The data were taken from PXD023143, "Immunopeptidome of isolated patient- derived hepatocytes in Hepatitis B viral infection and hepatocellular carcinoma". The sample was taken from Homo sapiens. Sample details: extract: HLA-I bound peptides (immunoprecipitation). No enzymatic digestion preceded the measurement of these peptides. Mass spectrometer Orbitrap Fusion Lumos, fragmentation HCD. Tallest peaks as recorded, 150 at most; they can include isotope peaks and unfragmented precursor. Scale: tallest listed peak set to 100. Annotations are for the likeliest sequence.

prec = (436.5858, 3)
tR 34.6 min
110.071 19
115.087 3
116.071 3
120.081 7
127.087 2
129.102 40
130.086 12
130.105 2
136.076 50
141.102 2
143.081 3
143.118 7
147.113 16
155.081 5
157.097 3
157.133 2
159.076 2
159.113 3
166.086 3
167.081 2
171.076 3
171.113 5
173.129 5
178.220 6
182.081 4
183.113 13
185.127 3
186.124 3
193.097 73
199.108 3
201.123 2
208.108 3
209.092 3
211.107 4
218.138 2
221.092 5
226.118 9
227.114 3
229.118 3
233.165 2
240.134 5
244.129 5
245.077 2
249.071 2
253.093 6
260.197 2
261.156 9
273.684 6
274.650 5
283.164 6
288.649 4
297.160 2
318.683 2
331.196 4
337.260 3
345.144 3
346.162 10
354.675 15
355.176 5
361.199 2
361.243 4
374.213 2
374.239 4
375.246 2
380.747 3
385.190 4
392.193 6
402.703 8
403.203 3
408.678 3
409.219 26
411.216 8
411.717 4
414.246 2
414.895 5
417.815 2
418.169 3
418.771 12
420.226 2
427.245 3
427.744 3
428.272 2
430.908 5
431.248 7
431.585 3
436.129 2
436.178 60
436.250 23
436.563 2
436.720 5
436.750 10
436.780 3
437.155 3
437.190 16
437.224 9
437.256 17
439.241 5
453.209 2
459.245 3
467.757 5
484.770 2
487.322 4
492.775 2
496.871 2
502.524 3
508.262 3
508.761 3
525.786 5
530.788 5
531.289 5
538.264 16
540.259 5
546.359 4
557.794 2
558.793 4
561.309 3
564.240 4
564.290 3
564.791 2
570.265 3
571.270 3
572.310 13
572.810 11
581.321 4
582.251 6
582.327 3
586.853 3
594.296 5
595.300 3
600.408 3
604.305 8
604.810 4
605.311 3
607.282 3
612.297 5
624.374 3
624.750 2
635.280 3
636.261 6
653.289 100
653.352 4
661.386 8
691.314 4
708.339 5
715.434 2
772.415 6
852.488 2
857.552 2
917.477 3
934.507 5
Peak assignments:
| m/z | ion |
|---|---|
| 110.071 | imm. H |
| 120.081 | b_2-H2O++ |
| 129.102 | y_1-H2O |
| 130.086 | y_1-NH3 |
| 130.105 | y_1-H2O isotope |
| 147.113 | y_1 |
| 240.134 | b_2-NH3 |
| 244.129 | y_2-NH3 |
| 261.156 | y_2 |
| 288.649 | b_5-NH3++ |
| 297.160 | b_5++ |
| 346.162 | b_6-NH3++ |
| 354.675 | b_6++ |
| 355.176 | b_6++ isotope |
| 374.239 | y_3 |
| 402.703 | b_7-NH3++ |
| 403.203 | b_7-NH3++ isotope |
| 411.216 | b_7++ |
| 411.717 | b_7++ isotope |
| 430.908 | precursor-NH3+++ |
| 459.245 | b_8-NH3++ |
| 467.757 | b_8++ |
| 487.322 | y_4 |
| 572.310 | b_10-H2O++ |
| 572.810 | b_10-H2O++ isotope |
| 581.321 | b_10++ |
| 600.408 | y_5 |
| 691.314 | b_6-NH3 |
| 708.339 | b_6 |
| 715.434 | y_6 |
| 852.488 | y_7 |
| 917.477 | b_8-NH3 |
| 934.507 | b_8 |
Proposed sequence: KQQAHDLLINK - firm
Molecular formula: C57H98N18O17; Theoretical neutral mass: 1306.7357 Da; Error: -0.1 ppm; Intensity explained: 24%; Backbone bonds with an ion: 7 of 10; Observed mass: 1306.736 Da